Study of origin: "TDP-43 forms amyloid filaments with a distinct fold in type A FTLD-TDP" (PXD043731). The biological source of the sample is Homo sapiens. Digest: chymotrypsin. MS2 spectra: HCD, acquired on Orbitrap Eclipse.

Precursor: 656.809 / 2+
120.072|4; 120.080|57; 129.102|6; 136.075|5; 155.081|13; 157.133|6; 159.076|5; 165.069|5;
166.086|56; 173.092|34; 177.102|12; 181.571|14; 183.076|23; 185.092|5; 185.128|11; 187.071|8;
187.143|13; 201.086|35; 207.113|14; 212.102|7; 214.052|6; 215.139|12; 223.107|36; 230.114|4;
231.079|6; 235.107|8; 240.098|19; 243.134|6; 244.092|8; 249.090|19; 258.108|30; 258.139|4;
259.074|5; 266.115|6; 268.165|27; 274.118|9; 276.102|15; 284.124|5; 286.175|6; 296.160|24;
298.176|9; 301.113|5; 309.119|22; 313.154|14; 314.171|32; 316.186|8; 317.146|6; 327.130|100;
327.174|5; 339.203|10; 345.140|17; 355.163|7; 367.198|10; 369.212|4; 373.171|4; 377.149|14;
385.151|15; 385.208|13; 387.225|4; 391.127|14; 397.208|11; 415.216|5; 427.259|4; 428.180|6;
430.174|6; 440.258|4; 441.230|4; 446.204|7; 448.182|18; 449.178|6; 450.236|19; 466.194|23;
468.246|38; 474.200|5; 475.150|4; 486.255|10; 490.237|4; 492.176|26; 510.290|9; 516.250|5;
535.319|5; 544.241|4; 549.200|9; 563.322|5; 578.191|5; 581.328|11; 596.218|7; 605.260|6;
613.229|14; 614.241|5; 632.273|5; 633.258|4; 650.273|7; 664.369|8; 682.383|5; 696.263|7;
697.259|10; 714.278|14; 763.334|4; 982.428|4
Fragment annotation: y1 at 166.086, y2 at 223.107, y4 at 466.194, y5 at 613.229, y6 at 714.278, b2 at 201.086, b3 at 314.171, b4 at 385.208, b5 at 486.255, y4-18 at 448.182, y6-18 at 696.263, b2-18 at 183.076, b3-18 at 296.160, b4-18 at 367.198, b5-18 at 468.246, b6-18 at 581.328, b7-18 at 682.383, a2 at 173.092, a3 at 286.175, int TIT-18 at 298.176, int QDG at 301.113, int TIT at 316.186, int TM(+15.99)Q at 377.149, int ATIT at 387.225, int M(+15.99)QD at 391.127, int TM(+15.99)QD at 492.176, immonium F at 120.080
Hits:
1. EALATITM(+15.99)QDGF: 99%
Molecular formula: C56H89N13O21S
Share of listed intensity explained: 44%
Bond coverage: 9 of 11
Organism: Homo sapiens
Stretches of unproven order: E1-A2, Q9-D10